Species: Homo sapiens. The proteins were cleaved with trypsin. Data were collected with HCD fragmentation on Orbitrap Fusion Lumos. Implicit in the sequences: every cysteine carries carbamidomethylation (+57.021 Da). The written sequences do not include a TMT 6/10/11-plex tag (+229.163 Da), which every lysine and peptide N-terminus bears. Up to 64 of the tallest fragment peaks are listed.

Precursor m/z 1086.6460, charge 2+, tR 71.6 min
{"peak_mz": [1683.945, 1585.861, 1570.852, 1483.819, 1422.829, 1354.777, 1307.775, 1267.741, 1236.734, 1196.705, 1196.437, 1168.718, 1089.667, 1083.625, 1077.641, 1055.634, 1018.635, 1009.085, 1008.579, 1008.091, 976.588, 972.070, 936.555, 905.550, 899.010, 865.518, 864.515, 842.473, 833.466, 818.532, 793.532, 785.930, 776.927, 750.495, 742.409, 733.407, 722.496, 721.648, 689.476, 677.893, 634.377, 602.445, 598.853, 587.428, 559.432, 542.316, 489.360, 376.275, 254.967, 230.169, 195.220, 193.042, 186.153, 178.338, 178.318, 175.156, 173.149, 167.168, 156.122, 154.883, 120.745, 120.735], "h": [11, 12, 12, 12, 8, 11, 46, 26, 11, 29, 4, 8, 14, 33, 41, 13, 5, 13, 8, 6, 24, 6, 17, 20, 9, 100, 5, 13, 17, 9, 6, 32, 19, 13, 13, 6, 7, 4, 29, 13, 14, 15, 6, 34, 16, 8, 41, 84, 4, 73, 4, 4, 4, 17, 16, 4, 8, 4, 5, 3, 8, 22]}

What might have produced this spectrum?
KYDAFLASESLIK
Conf.: firm, 99%
Lower-ranked matches: none

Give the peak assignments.
865.518  b(3)+
376.275  y(1)+
230.169  tag ion
1307.775  y(10)+
1077.641  parent-H2O++
489.360  y(2)+
587.428  b(1)+
1083.625  b(5)+
785.930  b(10)++
1196.705  b(6)+
689.476  y(4)+
1267.741  b(7)+
976.588  y(7)+
905.550  y(6)+
776.927  b(10)-H2O++
833.466  b(11)-H2O++
936.555  b(4)+
559.432  a(1)+
602.445  y(3)+
1089.667  y(8)+
634.377  b(7)++
1055.634  a(5)+
842.473  b(11)++
677.893  b(8)++
750.495  b(2)+
742.409  b(9)++
1570.852  b(10)+
1483.819  b(9)+
1585.861  y(12)+
1354.777  b(8)+
1236.734  y(9)+
1683.945  b(11)+
899.010  b(12)++
1168.718  a(6)+
722.496  a(2)+
598.853  b(6)++
733.407  b(9)-H2O++

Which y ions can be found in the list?
y1, y2, y3, y4, y6, y7, y8, y9, y10 and y12.

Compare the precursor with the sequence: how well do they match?
The error is -1.7 ppm relative to the theoretical m/z of 1086.6478.

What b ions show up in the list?
b1, b2, b3, b4, b5, b6, b7, b8, b9, b10, b11 and b12.

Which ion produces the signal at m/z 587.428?
mz=587.428; ion=b(1)+; description=the first residue (K), charge 1+